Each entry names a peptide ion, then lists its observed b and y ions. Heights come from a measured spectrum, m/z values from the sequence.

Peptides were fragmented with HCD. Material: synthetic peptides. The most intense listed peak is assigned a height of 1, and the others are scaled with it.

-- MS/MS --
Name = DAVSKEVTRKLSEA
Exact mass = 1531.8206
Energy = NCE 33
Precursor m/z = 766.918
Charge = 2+
# Ion m/z	Height	Annotation
187.071	0.949	b2
219.098	0.032	y2
286.140	0.564	b3
306.130	0.077	y3
373.172	0.229	b4
419.214	0.028	y4
493.767	0.024	b9²⁺
501.267	0.045	b5
516.788	0.038	y9²⁺
547.309	0.110	y5
557.814	0.210	b10²⁺
580.835	0.368	y10²⁺
614.356	0.577	b11²⁺
624.351	0.889	y11²⁺
630.309	0.265	b6
657.872	0.218	b12²⁺
673.886	0.361	y12²⁺
703.410	0.147	y6
709.404	0.377	y13²⁺
722.394	0.335	b13²⁺
729.378	0.087	b7
804.457	0.455	y7
903.526	0.589	y8
986.527	0.054	b9
1032.568	1.000	y9
1114.621	0.079	b10
1160.663	0.302	y10
1227.706	0.026	b11
1247.695	0.697	y11
1346.764	0.047	y12

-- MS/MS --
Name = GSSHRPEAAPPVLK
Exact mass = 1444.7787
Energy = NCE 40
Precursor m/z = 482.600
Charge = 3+
# Ion m/z	Height	Annotation
145.061	0.067	b2
147.113	0.512	y1
260.197	0.253	y2
277.189	0.053	y5²⁺
359.265	0.023	y3
376.178	0.083	b7²⁺
411.696	0.108	b8²⁺
447.215	1.000	b9²⁺
456.318	0.086	y4
495.741	0.680	b10²⁺
525.253	0.067	b5
544.268	0.171	b11²⁺
553.371	0.173	y5
607.854	0.040	y11²⁺
622.306	0.024	b6
651.370	0.050	y12²⁺
751.348	0.033	b7
822.385	0.065	b8
893.422	0.378	b9

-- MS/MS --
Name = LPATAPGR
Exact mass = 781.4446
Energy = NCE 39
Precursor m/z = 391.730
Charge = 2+
# Ion m/z	Height	Annotation
175.119	0.594	y1
211.144	0.082	b2
329.193	0.343	y3
335.188	0.128	y7²⁺
400.230	0.202	y4
501.278	0.785	y5
572.315	1.000	y6
669.368	0.184	y7

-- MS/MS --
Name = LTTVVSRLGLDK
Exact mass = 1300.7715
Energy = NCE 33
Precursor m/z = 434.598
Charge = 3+
# Ion m/z	Height	Annotation
147.113	0.495	y1
215.139	0.393	b2
262.140	0.380	y2
316.187	0.006	b3
375.224	0.057	y3
379.232	0.014	b7²⁺
394.735	0.150	y7²⁺
432.245	0.109	y4
444.269	0.772	y8²⁺
493.803	0.624	y9²⁺
544.327	0.817	y10²⁺
545.329	0.138	y5
594.851	0.411	y11²⁺
701.430	0.053	y6
757.457	0.009	b7
788.462	0.513	y7
887.531	1.000	y8
927.562	0.037	b9
986.599	0.252	y9
1087.647	0.018	y10

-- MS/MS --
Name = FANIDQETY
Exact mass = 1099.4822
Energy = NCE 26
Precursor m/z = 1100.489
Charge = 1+
# Ion m/z	Height	Annotation
182.081	0.047	y1
219.113	0.092	b2
283.129	0.095	y2
333.156	1.000	b3
412.171	0.063	y3
446.240	0.435	b4
540.230	0.247	y4
561.267	0.583	b5
655.257	0.257	y5
689.325	0.566	b6
768.341	0.103	y6
818.368	0.943	b7
882.384	0.127	y7
919.416	0.529	b8
953.421	0.022	y8

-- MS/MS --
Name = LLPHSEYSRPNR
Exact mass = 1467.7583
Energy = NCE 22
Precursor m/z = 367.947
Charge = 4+
# Ion m/z	Height	Annotation
175.119	0.007	y1
227.175	0.054	b2
231.147	0.003	b4²⁺
315.178	0.003	y5²⁺
382.520	0.244	y9³⁺
396.709	0.027	y6²⁺
414.871	1.000	y10³⁺
452.565	0.079	y11³⁺
461.230	0.016	y7²⁺
504.746	0.258	y8²⁺
573.276	0.173	y9²⁺
621.802	0.016	y10²⁺

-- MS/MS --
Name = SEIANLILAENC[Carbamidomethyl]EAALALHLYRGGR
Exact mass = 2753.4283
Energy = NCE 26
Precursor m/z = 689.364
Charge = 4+
# Ion m/z	Height	Annotation
175.119	0.055	y1
217.082	0.676	b2
330.166	0.260	b3
385.896	0.055	y10³⁺
401.203	0.137	b4
486.280	0.069	y8²⁺
515.246	0.129	b5
521.799	0.054	y9²⁺
529.612	0.104	y14³⁺
567.627	0.106	y15³⁺
578.341	0.224	y10²⁺
610.641	0.068	y16³⁺
613.859	0.378	y11²⁺
628.330	0.399	b6
634.320	0.199	y17³⁺
649.378	0.586	y12²⁺
672.014	0.391	y18³⁺
709.709	0.214	y19³⁺
713.899	0.445	y13²⁺
741.414	0.122	b7
793.915	0.469	y14²⁺
846.792	0.084	y23³⁺
850.936	0.639	y15²⁺
915.457	0.740	y16²⁺
925.535	0.082	b9
950.976	1.000	y17²⁺
1007.518	0.838	y18²⁺
1064.060	0.100	y19²⁺

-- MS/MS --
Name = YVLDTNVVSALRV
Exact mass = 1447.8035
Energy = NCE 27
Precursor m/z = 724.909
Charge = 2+
# Ion m/z	Height	Annotation
263.139	1.000	b2
274.187	0.130	y2
376.223	0.112	b3
387.271	0.073	y3
458.309	0.118	y4
479.788	0.023	y9²⁺
491.250	0.111	b4
545.341	0.496	y5
592.298	0.059	b5
593.843	0.086	y11²⁺
643.377	0.022	y12²⁺
644.409	0.686	y6
666.370	0.034	b12²⁺
706.341	0.048	b6
743.477	0.211	y7
805.409	0.094	b7
857.520	0.273	y8
904.477	0.023	b8
958.568	0.310	y9
1062.547	0.005	b10
1073.595	0.538	y10
1175.631	0.005	b11
1186.679	0.861	y11
1285.747	0.024	y12

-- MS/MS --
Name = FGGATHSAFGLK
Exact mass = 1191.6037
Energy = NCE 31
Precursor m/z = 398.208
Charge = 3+
# Ion m/z	Height	Annotation
147.113	0.448	y1
205.097	0.131	b2
260.197	0.100	y2
268.166	0.036	y5²⁺
317.218	0.156	y3
380.211	0.385	y7²⁺
430.735	0.334	y8²⁺
464.287	0.086	y4
466.253	0.062	y9²⁺
494.764	0.255	y10²⁺
523.275	1.000	y11²⁺
535.324	0.111	y5
622.356	0.465	y6
729.331	0.091	b8
759.415	0.302	y7
860.462	0.125	y8

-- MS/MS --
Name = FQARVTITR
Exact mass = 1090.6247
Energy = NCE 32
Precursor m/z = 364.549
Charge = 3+
# Ion m/z	Height	Annotation
175.119	0.506	y1
252.140	0.019	b4²⁺
276.134	0.040	b2
276.167	0.153	y2
347.171	0.011	b3
352.198	0.011	b6²⁺
373.238	0.048	y6²⁺
389.251	0.158	y3
408.756	1.000	y7²⁺
472.785	0.957	y8²⁺
490.298	0.308	y4
503.272	0.040	b4
589.367	0.219	y5
602.341	0.009	b5

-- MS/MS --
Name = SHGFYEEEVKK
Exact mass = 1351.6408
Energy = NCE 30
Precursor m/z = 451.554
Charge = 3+
# Ion m/z	Height	Annotation
147.113	0.396	y1
225.098	1.000	b2
252.163	0.041	y4²⁺
275.208	0.477	y2
282.120	0.415	b3
316.684	0.092	y5²⁺
374.276	0.429	y3
429.188	0.939	b4
462.737	0.109	y7²⁺
503.319	0.482	y4
564.782	0.317	y9²⁺
592.251	0.896	b5
632.361	0.697	y5
721.294	0.413	b6
761.404	0.271	y6
850.337	0.110	b7
924.467	0.161	y7
979.379	0.048	b8

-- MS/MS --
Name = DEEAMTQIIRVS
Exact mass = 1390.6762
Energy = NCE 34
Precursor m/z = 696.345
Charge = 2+
# Ion m/z	Height	Annotation
106.050	0.368	y1
205.118	0.069	y2
245.077	1.000	b2
361.219	0.511	y3
374.119	0.608	b3
445.157	0.482	b4
474.303	0.326	y4
576.197	0.091	b5
587.388	0.240	y5
643.824	0.127	b11²⁺
715.446	0.294	y6
816.494	0.740	y7
947.534	0.432	y8
1018.571	0.311	y9
1147.614	0.200	y10

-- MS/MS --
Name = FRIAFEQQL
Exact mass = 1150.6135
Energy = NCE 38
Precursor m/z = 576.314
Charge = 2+
# Ion m/z	Height	Annotation
132.102	0.165	y1
244.653	0.015	b4²⁺
260.160	0.067	y2
304.177	0.230	b2
318.187	0.011	b5²⁺
382.708	0.043	b6²⁺
417.261	0.073	b3
446.737	0.011	b7²⁺
488.298	0.431	b4
635.366	0.746	b5
764.409	1.000	b6
892.468	0.381	b7
1020.526	0.074	b8